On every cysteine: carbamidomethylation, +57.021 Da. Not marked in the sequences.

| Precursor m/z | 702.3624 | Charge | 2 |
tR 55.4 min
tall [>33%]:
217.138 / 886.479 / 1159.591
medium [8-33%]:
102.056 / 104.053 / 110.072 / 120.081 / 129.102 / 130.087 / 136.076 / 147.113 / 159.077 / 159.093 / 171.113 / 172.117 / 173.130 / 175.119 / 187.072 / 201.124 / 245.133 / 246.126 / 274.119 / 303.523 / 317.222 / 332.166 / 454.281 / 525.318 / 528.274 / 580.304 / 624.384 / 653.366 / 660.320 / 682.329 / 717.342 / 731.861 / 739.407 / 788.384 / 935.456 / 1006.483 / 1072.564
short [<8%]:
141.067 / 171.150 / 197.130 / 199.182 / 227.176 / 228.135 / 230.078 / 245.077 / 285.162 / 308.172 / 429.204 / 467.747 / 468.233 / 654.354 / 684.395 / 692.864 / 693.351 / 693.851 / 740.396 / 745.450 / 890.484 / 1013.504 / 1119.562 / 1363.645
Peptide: MISWFDVAHGIK 99%
Elemental formula: C66H98N16O16S
Intensity explained: 58%
Bond coverage: 9 of 11
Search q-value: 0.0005
From protein: UDP-glucose 4-epimerase (galE, A0ABT6TL47)
Position in protein: 150-161
Neutral mass: 1402.710 Da
Residues whose order the peaks leave open: M1-I2, G10-I11
Peak assignments: y1 (147.113), y3 (317.222), y4 (454.281), y5 (525.318), y6 (624.384), y7 (739.407), y8 (886.479), y9 (1072.564), y10 (1159.591), y10++ (580.304), b2 (245.133), b3 (332.166), y1-H2O (129.102), y1-NH3 (130.087), y9-NH3++ (528.274), a2 (217.138), prec-H2O++ (693.351), prec-NH3++ (693.851), int VA (171.113), int IS-CO (173.130), int IS (201.124), int SW-CO (246.126), int SW (274.119), int VAH (308.172), Imm-M (104.053), Imm-H (110.072), Imm-F (120.081), Imm-W (159.093)

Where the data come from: Sample: Cohnella sp. Culture supernatants in LDS buffer, short NuPAGE run, in-gel trypsin digestion; nanoLC C18 110 min gradient on Q Exactive HF-X, positive DDA HCD; MaxQuant LFQ. Sample conditions: strain: 56 VKM B-36720; genome: JAZDQE000000000; material: culture supernatant (secretome); extract: in-gel tryptic digest. The protein sample was treated with trypsin for digestion. Fragmentation type: HCD.